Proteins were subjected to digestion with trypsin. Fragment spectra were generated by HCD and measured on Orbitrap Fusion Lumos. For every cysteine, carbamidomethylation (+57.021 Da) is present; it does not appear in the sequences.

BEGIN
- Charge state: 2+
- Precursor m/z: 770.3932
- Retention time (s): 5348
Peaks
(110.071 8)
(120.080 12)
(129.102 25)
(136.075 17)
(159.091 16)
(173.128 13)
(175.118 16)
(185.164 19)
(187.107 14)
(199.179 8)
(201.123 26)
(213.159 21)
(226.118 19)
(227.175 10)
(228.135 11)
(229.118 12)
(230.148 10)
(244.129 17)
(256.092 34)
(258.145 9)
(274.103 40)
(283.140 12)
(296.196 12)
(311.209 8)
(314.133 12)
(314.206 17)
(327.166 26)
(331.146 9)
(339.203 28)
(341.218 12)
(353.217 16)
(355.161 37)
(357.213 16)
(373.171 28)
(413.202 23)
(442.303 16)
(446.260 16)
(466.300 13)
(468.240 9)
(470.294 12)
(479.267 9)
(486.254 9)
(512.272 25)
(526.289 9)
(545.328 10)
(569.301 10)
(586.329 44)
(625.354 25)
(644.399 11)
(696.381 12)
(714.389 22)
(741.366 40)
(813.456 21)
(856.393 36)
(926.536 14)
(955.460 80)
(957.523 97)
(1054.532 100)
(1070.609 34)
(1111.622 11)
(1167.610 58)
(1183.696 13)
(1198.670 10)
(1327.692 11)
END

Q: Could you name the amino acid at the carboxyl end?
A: It is arginine (R).

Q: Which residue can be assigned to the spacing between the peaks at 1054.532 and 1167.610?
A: The residue matching the gap of 113.078 is leucine or isoleucine (L/I), residue mass 113.084.

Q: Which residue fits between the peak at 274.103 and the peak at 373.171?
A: The two peaks differ by 99.068; this matches valine (V), residue mass 99.068.

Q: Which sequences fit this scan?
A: GDTVIVVDNFFTGR
How sure: near certain

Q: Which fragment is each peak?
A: 120.080 is F immonium | 175.118 is y1 | 256.092 is b3-H2O | 274.103 is b3 | 296.196 is internal TVI-H2O | 314.206 is internal TVI | 355.161 is b4-H2O | 373.171 is b4 | 468.240 is b5-H2O | 486.254 is b5 | 741.366 is y6 | 856.393 is y7 | 955.460 is y8 | 1054.532 is y9 | 1167.610 is y10